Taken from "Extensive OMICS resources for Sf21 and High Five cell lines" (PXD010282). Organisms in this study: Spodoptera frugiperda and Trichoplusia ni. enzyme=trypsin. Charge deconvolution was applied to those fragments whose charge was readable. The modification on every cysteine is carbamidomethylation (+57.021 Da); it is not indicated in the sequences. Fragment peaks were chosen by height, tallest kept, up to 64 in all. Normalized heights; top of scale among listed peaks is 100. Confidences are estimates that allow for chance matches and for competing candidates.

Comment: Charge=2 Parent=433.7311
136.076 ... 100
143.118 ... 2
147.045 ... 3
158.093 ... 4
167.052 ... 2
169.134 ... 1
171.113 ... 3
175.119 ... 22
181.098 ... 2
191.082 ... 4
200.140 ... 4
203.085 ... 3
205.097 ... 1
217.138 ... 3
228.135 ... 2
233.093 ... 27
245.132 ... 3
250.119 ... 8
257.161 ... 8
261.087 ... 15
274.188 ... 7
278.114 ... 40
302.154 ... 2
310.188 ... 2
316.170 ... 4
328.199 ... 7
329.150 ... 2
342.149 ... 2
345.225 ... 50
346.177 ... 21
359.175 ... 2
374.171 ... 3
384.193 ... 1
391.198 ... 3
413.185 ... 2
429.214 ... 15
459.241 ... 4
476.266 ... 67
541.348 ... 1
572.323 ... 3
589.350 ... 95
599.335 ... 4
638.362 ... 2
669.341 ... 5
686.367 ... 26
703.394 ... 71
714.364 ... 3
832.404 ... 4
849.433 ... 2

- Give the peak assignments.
  imm. Y 136.076, internal AV-CO 143.118, y1-NH3 158.093, internal AV 171.113, y1 175.119, internal NL-CO 200.140, internal MA 203.085, internal LM-CO 217.138, internal NL 228.135, internal LM 245.132, a2 250.119, y2-NH3 257.161, b2-NH3 261.087, y2 274.188, b2 278.114, internal MAV 302.154, internal LMA 316.170, y3-NH3 328.199, y3 345.225, internal NLM 359.175, b3-NH3 374.171, b3 391.198, y4-NH3 459.241, y4 476.266, y5-NH3 572.323, y5 589.350, y6-NH3 686.367, y6 703.394

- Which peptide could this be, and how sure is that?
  {"YNLMAVR": "99%"}

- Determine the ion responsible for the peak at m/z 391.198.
  m/z 391.198 is b3: the first 3 residues (YNL), charge 1+.

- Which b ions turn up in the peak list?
  b2 and b3.

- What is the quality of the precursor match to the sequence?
  The expected m/z is 433.7313, making the error -0.4 ppm.